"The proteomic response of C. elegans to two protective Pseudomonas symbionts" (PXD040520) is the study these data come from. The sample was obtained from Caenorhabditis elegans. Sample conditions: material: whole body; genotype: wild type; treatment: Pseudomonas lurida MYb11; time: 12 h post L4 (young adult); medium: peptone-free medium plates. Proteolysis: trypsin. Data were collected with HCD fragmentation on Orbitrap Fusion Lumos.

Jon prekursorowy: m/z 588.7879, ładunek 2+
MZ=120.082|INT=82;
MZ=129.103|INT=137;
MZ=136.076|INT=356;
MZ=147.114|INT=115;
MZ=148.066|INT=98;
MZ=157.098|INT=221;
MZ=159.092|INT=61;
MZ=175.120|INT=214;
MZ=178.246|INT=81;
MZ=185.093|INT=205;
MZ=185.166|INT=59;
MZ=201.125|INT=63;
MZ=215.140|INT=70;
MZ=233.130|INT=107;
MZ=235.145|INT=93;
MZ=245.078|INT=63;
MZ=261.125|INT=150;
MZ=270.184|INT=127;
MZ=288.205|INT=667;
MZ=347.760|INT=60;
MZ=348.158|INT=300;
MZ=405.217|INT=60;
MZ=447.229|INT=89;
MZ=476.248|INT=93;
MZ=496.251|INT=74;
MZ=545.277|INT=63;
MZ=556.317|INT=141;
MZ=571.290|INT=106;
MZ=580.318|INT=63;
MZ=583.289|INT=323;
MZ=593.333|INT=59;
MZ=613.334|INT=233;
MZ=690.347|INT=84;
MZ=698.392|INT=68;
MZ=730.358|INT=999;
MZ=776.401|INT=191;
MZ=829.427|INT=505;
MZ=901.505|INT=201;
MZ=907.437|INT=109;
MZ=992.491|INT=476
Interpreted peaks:
m/z 175.120: y1
m/z 496.251: y4
m/z 583.289: y5
m/z 730.358: y6
m/z 829.427: y7
m/z 992.491: y8
m/z 545.277: y9²⁺
m/z 185.093: b2
m/z 348.158: b3
m/z 447.229: b4
m/z 157.098: a2
m/z 233.130: int PY-CO
m/z 261.125: int PY
m/z 405.217: int VFSA
m/z 120.082: Imm-F
m/z 136.076: Imm-Y
Best match: SPYVFSASYR
Conf.: 0.99
Molecular formula: C55H77N13O16 | Theoretical neutral mass: 1175.5611 Da | Cleavages seen: 7 of 9 | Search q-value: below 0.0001 | Protein: Suppressor of Ty 6 homolog (emb-5, P34703) | Position in protein: 1426-1435